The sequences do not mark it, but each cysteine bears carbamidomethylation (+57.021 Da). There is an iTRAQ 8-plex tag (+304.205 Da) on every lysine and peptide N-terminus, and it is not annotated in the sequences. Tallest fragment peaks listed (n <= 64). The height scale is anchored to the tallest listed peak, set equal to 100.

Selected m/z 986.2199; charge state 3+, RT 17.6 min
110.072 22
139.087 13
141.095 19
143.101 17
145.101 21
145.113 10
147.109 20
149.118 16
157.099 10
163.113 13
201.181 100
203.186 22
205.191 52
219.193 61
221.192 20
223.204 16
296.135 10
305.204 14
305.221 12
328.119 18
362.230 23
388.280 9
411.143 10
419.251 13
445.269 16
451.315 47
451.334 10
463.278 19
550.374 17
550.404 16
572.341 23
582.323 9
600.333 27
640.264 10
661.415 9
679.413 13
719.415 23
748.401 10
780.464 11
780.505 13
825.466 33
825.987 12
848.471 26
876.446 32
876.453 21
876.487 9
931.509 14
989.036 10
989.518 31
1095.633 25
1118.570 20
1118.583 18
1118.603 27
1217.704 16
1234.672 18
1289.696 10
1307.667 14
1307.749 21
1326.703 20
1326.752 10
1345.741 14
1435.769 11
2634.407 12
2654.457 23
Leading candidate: GTHFEIEVKPDDTVTEVK
Estimated confidence: near certain
Elemental formula: C111[13C]21H214N31[15N]3O41; Calculated monoisotopic mass: 2955.6321 Da; Error: +1.9 ppm; Share of listed intensity explained: 33%; Order not fixed by the main ion series: F4-E5, V8-K9, P10-D11, T13-V14
Interpreted peaks: 451.315 -> y1; 550.374 -> y2; 679.413 -> y3; 780.464 -> y4; 1095.633 -> y7; 1307.667 -> y9; 362.230 -> b1; 463.278 -> b2; 600.333 -> b3; 876.453 -> b5; 989.518 -> b6; 1118.583 -> b7; 825.466 -> b9++; 931.509 -> b11++; 989.036 -> b12++; 661.415 -> y3-H2O; 1289.696 -> y9-H2O; 445.269 -> b2-H2O; 582.323 -> b3-H2O; 572.341 -> a3; 110.072 -> immonium H

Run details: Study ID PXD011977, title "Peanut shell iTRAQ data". Sample species: Arachis hypogaea. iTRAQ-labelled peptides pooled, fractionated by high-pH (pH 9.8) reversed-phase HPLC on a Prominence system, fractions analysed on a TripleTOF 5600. Recorded for this sample: run type: fraction series; material: shell; extract: high-pH reversed-phase peptide fraction; itraq channels: mixed treatment conditions. Protease used: trypsin. Acquisition instrument: TripleTOF 5600.